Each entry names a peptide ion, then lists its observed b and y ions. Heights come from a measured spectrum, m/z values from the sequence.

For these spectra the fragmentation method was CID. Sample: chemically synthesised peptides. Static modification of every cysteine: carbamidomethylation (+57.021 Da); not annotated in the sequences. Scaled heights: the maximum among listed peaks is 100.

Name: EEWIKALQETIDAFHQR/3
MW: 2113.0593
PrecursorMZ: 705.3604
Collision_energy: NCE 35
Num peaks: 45
220.622 4 y3++
259.092 5 b2+
294.156 6 y4++
303.178 14 y2+
329.675 17 y5++
379.198 2 b6++
387.188 14 y6++
440.236 36 y3+
443.730 8 y7++
445.172 14 b3+
494.254 10 y8++
558.256 14 b4+
564.290 3 b9++
587.305 43 y4+
614.814 34 b10++
622.805 12 y10++
658.342 36 y5+
671.356 11 b11++
679.347 22 y11++
686.351 20 b5+
714.865 19 y12++
728.870 7 b12++
757.388 7 b6+
764.388 5 b13++
773.369 100 y6+
778.913 68 y13++
835.455 40 y14++
837.922 2 b14++
870.472 13 b7+
886.453 27 y7+
906.452 11 b15++
928.494 32 y15++
970.481 13 b16++
987.501 15 y8+
993.016 2 y16++
998.531 9 b8+
1116.543 10 y9+
1127.573 6 b9+
1228.621 5 b10+
1244.602 1 y10+
1341.705 2 b11+
1428.723 1 y12+
1456.732 3 b12+
1527.769 1 b13+
1674.837 1 b14+

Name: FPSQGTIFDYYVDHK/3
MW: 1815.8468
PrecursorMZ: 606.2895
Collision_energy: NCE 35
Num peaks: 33
200.103 1 y3++
245.128 11 b2+
284.172 10 y2+
331.169 5 y5++
332.160 1 b3+
399.199 8 y3+
412.701 25 y6++
460.219 3 b4+
470.214 11 y7++
498.267 23 y4+
517.241 1 b5+
543.748 19 y8++
600.290 12 y9++
618.288 3 b6+
650.814 4 y10++
661.330 33 y5+
679.325 30 y11++
731.372 23 b7+
743.354 8 y12++
786.870 100 y13++
824.394 19 y6+
835.396 40 y14++
878.441 3 b8+
939.421 18 y7+
993.468 33 b9+
1086.489 8 y8+
1156.531 11 b10+
1199.573 1 y9+
1300.621 1 y10+
1319.594 2 b11+
1357.642 2 y11+
1418.663 1 b12+
1533.690 1 b13+

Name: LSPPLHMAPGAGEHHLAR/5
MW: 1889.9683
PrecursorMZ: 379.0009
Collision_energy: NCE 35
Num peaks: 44
175.119 2 y1+
180.124 1 y3++
201.123 75 b2+
211.791 4 y5+++
246.156 2 y2+
248.653 4 y4++
273.812 18 y7+++
297.491 16 y8+++
317.183 11 y5++
323.190 1 b6++
348.849 87 y10+++
359.240 5 y3+
372.528 23 y11+++
388.710 1 b7++
395.229 1 b4+
410.215 70 y7++
416.208 6 y12+++
445.733 45 y8++
461.895 4 y13+++
465.899 1 b14+++
472.755 1 b9++
474.244 17 y9++
496.299 3 y4+
499.590 3 y14+++
501.265 36 b10++
508.313 1 b5+
511.586 2 b15+++
522.770 87 y10++
531.940 100 y15+++
536.784 7 b11++
549.280 1 b16+++
564.291 1 y16+++
565.295 1 b12++
572.959 1 b17+++
593.302 1 y17+++
623.809 2 y12++
629.816 1 b13++
633.358 1 y5+
645.372 1 b6+
762.401 1 y6+
776.412 1 b7+
819.422 1 y7+
847.449 1 b8+
890.459 1 y8+

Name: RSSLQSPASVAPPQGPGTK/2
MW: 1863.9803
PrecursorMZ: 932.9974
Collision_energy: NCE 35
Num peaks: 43
305.182 1 y3+
331.172 1 b3+
402.235 6 y4+
426.732 1 y9++
444.257 1 b4+
459.256 8 y5+
476.267 1 y10++
507.272 1 b10++
555.301 1 y12++
572.315 4 b5+
587.315 2 y6+
591.317 2 b12++
647.344 1 y14++
659.347 8 b6+
684.367 9 y7+
711.373 1 y15++
732.384 1 b15++
756.400 1 b7+
767.915 1 y16++
781.420 81 y8+
809.421 2 b17++
811.431 1 y17++
827.437 6 b8+
852.457 21 y9+
859.945 4 b18++
914.469 7 b9+
951.526 1 y10+
1013.537 22 b10+
1038.558 3 y11+
1084.575 100 b11+
1109.595 1 y12+
1181.627 6 b12+
1206.648 9 y13+
1278.680 1 b13+
1293.680 4 y14+
1406.739 14 b14+
1421.738 1 y15+
1463.760 12 b15+
1534.822 1 y16+
1617.834 1 b17+
1621.854 1 y17+
1708.886 1 y18+
1718.882 1 b18+

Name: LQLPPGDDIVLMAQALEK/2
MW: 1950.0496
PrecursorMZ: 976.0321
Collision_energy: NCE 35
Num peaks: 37
276.155 1 y2+
355.234 1 b3+
389.239 1 y3+
452.287 1 b4+
460.277 1 y4+
549.340 1 b5+
588.335 1 y5+
606.361 1 b6+
615.842 1 y11++
659.372 2 y6+
673.355 1 y12++
701.866 1 y13++
721.388 1 b7+
750.392 1 y14++
790.413 3 y7+
798.919 100 y15++
836.415 1 b8+
855.461 22 y16++
903.497 3 y8+
919.490 1 y17++
949.499 1 b9+
1002.565 2 y9+
1048.567 2 b10+
1115.649 1 y10+
1161.651 1 b11+
1230.676 2 y11+
1292.692 2 b12+
1345.703 1 y12+
1363.729 1 b13+
1402.725 1 y13+
1491.788 1 b14+
1499.777 3 y14+
1562.825 1 b15+
1596.830 11 y15+
1675.909 1 b16+
1709.914 1 y16+
1804.951 1 b17+

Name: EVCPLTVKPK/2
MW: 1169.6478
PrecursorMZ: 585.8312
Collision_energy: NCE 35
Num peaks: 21
229.118 3 b2+
244.166 12 y2+
343.234 4 y6++
372.261 15 y3+
389.149 11 b3+
391.760 9 y7++
471.329 8 y4+
471.776 81 y8++
486.202 1 b4+
512.778 1 b9++
521.310 6 y9++
572.377 16 y5+
599.286 1 b5+
685.461 5 y6+
700.333 2 b6+
782.513 100 y7+
799.402 6 b7+
927.497 1 b8+
942.544 21 y8+
1024.550 2 b9+
1041.613 1 y9+